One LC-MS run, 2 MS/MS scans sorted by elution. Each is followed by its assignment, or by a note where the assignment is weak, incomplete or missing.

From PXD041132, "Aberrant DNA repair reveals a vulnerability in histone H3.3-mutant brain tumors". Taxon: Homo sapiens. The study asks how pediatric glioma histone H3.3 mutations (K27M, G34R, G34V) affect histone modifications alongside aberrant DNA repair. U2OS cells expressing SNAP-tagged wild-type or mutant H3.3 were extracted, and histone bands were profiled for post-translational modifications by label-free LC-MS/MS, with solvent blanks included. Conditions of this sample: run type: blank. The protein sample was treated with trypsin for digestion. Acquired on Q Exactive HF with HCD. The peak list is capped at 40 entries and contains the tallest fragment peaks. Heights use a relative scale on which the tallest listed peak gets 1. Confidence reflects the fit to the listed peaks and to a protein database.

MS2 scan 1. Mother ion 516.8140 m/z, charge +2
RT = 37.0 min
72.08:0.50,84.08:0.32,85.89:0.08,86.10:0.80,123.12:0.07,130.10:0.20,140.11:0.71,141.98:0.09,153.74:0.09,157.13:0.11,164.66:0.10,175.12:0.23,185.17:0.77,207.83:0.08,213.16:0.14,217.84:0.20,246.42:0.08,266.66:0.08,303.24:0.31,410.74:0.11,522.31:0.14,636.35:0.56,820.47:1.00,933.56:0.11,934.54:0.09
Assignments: 175.12 y(1) +R, 522.31 y(3) +YK[+56.0262], 636.35 y(4) +N, 820.47 y(5) +K[+56.0262], 410.74 y(5)++, 933.56 y(6) +I, 213.16 b(2) +VI, 185.17 a(2), 72.08 immonium V, 86.10 immonium L/I
Sequence: VIK[+56.0262]NYK[+56.0262]R
Confidence in the match: fairly confident
Bonds covered: 5 of 6; Order not fixed by the main ion series: Y5-K6

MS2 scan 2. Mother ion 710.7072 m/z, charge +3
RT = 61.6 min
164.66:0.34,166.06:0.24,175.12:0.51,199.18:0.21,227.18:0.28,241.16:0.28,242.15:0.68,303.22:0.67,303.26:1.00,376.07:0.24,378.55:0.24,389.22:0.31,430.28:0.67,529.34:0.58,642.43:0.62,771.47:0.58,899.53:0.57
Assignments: 175.12 y(1) +R, 430.28 y(3) +AK[+56.0262], 529.34 y(4) +V, 642.43 y(5) +L, 771.47 y(6) +E, 899.53 y(7) +Q, 242.15 b(2) +GK[+56.0262], 389.22 b(3) +F
Sequence: GK[+56.0262]FPDATETDLQELVAK[+56.0262]R
Confidence in the match: tentative